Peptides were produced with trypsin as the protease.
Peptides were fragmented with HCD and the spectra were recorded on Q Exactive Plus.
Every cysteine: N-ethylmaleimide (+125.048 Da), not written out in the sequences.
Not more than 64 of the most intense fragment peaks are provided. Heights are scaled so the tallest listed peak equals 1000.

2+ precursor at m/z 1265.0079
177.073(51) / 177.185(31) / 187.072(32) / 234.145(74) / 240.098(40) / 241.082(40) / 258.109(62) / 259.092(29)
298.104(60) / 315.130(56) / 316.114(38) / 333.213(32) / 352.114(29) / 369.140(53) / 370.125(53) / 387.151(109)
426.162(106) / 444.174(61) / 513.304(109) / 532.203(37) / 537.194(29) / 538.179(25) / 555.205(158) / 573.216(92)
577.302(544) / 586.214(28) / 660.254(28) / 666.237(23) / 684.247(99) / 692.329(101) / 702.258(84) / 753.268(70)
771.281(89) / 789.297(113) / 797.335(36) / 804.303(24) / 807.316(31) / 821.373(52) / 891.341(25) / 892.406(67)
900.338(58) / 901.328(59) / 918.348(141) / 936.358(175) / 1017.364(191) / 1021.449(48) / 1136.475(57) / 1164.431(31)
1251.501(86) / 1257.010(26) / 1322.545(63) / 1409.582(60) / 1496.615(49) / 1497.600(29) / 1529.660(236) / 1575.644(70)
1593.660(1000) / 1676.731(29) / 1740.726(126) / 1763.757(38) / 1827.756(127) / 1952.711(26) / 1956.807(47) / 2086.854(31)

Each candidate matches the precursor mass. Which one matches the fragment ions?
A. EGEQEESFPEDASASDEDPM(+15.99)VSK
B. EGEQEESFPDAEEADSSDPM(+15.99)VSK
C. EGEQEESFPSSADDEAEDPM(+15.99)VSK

Option C: EGEQEESFPSSADDEAEDPM(+15.99)VSK.

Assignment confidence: 99%
Peak labels: 234.145 [y2], 333.213 [y3], 577.302 [y5], 692.329 [y6], 821.373 [y7], 892.406 [y8], 1021.449 [y9], 1136.475 [y10], 1251.501 [y11], 1322.545 [y12], 1409.582 [y13], 1496.615 [y14], 1593.660 [y15], 797.335 [y15++], 1740.726 [y16], 1827.756 [y17], 1956.807 [y18], 187.072 [b2], 316.114 [b3], 444.174 [b4], 573.216 [b5], 702.258 [b6], 789.297 [b7], 936.358 [b8], 1952.711 [b18], 513.304 [y5-CH4SO], 1529.660 [y15-CH4SO], 1575.644 [y15-H2O], 1676.731 [y16-CH4SO], 1763.757 [y17-CH4SO], 298.104 [b3-H2O], 426.162 [b4-H2O], 555.205 [b5-H2O], 684.247 [b6-H2O], 771.281 [b7-H2O], 918.348 [b8-H2O], 240.098 [int EQ-H2O], 241.082 [int EE-H2O], 258.109 [int EQ], 259.092 [int EE], 315.130 [int GEQ], 369.140 [int EQE-H2O], 387.151 [int EQE]